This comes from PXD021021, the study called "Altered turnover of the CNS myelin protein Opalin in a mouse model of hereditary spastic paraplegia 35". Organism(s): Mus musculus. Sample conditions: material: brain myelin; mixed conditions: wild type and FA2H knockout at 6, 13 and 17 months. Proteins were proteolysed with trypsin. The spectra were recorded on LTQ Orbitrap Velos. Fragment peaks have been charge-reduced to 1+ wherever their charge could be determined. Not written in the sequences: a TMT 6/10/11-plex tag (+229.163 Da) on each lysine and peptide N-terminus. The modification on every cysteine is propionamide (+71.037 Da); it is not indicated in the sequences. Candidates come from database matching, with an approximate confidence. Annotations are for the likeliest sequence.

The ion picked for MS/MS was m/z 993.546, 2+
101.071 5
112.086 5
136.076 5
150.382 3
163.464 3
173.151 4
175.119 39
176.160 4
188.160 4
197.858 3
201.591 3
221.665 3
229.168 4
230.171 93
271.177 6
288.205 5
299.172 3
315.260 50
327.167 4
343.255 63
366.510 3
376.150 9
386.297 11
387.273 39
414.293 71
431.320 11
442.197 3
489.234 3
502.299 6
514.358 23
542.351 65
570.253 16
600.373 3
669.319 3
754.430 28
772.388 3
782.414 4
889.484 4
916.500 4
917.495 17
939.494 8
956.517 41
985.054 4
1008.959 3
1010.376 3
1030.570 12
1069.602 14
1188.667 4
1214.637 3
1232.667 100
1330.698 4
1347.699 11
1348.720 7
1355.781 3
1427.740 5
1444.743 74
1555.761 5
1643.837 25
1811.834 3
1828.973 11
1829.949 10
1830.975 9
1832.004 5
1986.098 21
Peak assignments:
175.119	y1 +R
288.205	y2 +L
387.273	y3 +V
502.299	y4 +D
956.517	y8
1069.602	y9 +I
1232.667	y10 +Y
1347.699	y11 +N[+0.9840]
1444.743	y12 +P
1643.837	y14 +AQ
343.255	b1 +I
414.293	b2 +A
542.351	b3 +Q
754.430	b5 +PN[+0.9840]
917.495	b6 +Y
1030.570	b7 +I
271.177	y2-NH3
939.494	y8-NH3
315.260	a1
386.297	a2
514.358	a3
1986.098	precursor
327.167	int(PTQ)
376.150	int(PN[+0.9840]Y)
489.234	int(PN[+0.9840]YI)
570.253	int(PTQQD)
669.319	int(PTQQDV)
101.071	imm. Q
112.086	imm. R-NH3
136.076	imm. Y
230.171	tag ion
Rank 1: IAQPN[+0.9840]YIPTQQDVLR [very high]
Calculated mass: 1985.0785 Da
Bonds covered: 11 of 14
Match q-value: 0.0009
Species: Mus musculus
Measured neutral mass: 1985.077 Da